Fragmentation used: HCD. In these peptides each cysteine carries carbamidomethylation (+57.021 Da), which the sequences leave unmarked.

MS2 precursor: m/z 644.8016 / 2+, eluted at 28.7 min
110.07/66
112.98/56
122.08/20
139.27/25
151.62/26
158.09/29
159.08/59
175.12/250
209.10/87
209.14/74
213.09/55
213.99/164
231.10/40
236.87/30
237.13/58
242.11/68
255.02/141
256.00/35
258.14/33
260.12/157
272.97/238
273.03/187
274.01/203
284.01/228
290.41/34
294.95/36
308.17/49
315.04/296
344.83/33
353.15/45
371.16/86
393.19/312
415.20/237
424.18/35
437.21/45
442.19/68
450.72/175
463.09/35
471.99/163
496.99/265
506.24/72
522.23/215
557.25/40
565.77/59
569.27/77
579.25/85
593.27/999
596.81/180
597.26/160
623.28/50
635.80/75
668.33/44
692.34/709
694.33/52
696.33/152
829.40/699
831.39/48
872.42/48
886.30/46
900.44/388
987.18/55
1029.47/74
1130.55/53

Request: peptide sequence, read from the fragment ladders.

Precursor neutral mass is 1287.589 Da (m/z 644.8016, charge state 2+).

In the y series, reading runs from the C-terminus and begins at water plus a proton (19.018):
y1 175.12: +156.10 = R
y3 393.19: +218.07 = possibly A + M(+15.99), or M + S (order not shown)
y4 522.23: +129.04 = E
y5 593.27: +71.04 = A
y6 692.34: +99.07 = V
y7 829.40: +137.06 = H
y8 900.44: +71.04 = A
y9 1029.47: +129.03 = E
Mass difference, last y ion to MH+: 259.13 = possibly K + M (order not shown)

Reading from the N-terminal end, the b series starts at a proton (1.007):
b2 159.08: +158.07 = possibly A + S, or G + T (order not shown)
b3 260.12: +101.04 = T
b(n) 597.26: +337.14 = residues not identified by this step
b(n) 696.33: +99.07 = V

These singly charged ions give only part of the sequence: <158.07>TEAHVAE<218.07>R.

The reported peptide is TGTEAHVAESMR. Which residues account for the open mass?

Gap 158.07 -> TG (158.069)
Gap 218.07 -> SM (218.073)
The whole peptide comes to 1287.588 Da, against 1287.589 measured.

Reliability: firm, 99%
Marked peaks: {"110.07": "H immonium", "158.09": "y1-NH3", "159.08": "b2", "175.12": "y1", "209.10": "int AH", "209.14": "int HV-CO", "213.09": "int TE-H2O", "231.10": "int TE", "237.13": "int HV", "242.11": "b3-H2O", "260.12": "b3", "371.16": "b4-H2O", "393.19": "y3", "415.20": "y7++", "437.21": "int EAHV", "442.19": "b5-H2O", "450.72": "y8++", "506.24": "y9-H2O++", "522.23": "y4", "557.25": "y10-NH3++", "565.77": "y10++", "569.27": "a6", "579.25": "b6-H2O", "593.27": "y5", "597.26": "b6", "635.80": "precursor-H2O++", "668.33": "a7", "692.34": "y6", "696.33": "b7", "829.40": "y7", "900.44": "y8", "1029.47": "y9"}